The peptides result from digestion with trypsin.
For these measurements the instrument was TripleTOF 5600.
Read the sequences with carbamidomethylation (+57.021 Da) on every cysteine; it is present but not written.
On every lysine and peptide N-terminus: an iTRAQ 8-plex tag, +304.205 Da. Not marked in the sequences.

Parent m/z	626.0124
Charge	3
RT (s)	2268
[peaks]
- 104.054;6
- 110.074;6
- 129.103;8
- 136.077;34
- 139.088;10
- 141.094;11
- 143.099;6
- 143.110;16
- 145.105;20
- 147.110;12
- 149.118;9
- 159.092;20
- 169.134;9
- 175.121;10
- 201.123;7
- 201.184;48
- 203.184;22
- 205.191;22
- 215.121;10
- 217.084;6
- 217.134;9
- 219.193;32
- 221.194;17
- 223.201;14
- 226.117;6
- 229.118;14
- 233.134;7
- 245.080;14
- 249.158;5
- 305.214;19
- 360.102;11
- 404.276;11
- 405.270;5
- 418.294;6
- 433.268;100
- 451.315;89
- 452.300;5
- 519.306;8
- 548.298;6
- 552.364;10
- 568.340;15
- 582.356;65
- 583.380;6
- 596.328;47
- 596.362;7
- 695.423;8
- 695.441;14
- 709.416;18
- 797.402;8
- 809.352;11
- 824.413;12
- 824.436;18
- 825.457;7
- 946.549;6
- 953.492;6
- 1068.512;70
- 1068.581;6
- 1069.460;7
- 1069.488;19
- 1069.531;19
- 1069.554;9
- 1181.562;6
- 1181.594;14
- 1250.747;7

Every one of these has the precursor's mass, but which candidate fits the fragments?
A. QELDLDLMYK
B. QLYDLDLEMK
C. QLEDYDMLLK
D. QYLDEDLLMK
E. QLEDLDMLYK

QYLDEDLLMK, candidate D.

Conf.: 0.99
Peak annotations: 104.05: Imm-M, 136.08: Imm-Y, 201.12: internal LD-28, 229.12: internal LD, 305.21: tag ion, 360.10: internal DED, 405.27: a1, 433.27: b1, 451.32: y1, 568.34: a2, 582.36: y2, 596.33: b2, 695.44: y3, 709.42: b3, 824.44: b4, 953.49: b5, 1068.51: b6, 1181.59: b7